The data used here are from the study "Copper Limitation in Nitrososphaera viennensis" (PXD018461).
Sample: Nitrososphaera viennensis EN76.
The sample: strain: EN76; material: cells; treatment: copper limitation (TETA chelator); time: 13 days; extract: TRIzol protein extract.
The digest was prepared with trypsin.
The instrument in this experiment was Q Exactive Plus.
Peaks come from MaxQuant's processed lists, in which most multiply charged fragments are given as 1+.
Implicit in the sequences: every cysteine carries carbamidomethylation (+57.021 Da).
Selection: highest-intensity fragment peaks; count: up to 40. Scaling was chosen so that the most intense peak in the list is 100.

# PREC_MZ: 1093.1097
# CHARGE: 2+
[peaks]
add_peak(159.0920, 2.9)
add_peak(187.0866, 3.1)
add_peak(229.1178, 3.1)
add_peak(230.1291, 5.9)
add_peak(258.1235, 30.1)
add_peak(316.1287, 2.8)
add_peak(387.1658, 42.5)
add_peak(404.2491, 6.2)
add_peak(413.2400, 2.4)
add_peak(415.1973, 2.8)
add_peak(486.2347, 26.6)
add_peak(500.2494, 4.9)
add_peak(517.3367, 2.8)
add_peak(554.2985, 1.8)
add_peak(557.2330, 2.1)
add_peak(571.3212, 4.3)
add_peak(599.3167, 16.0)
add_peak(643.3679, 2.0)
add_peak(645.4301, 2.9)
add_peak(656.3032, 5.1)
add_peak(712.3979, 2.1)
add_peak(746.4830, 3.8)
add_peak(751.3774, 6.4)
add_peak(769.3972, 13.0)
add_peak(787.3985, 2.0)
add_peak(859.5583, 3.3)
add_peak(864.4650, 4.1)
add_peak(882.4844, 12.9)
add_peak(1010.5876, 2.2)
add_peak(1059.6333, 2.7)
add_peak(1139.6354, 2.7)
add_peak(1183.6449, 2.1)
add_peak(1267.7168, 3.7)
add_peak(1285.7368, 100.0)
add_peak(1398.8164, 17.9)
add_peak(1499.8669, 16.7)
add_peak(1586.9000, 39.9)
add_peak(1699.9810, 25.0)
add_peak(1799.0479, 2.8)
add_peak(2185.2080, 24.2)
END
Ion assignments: 404.2491 -> y3 +KEK; 517.3367 -> y4 +I; 645.4301 -> y5 +K; 746.4830 -> y6 +T; 859.5583 -> y7 +L; 1059.6333 -> y9 +AE; 1285.7368 -> y11 +PE; 643.3679 -> y11++; 1398.8164 -> y12 +L; 1499.8669 -> y13 +T; 1586.9000 -> y14 +S; 1699.9810 -> y15 +L; 1799.0479 -> y16 +V; 258.1235 -> b2 +AW; 387.1658 -> b3 +E; 486.2347 -> b4 +V; 599.3167 -> b5 +L; 787.3985 -> b7 +ST; 1267.7168 -> y11-H2O; 230.1291 -> a2; 571.3212 -> a5; 2185.2080 -> parent; 229.1178 -> internal EV; 316.1287 -> internal WE; 415.1973 -> internal WEV; 159.0920 -> immonium W
Proposed peptide: AWEVLSTLPEAELTKIKEK
Match confidence: 0.99
Calculated monoisotopic mass: 2184.2042 Da; Cleavages seen: 13 of 18; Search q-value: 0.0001; Observed mass: 2184.205 Da; Order not shown by the fragments: A1-W2, P9-E10, A11-E12, K17-K19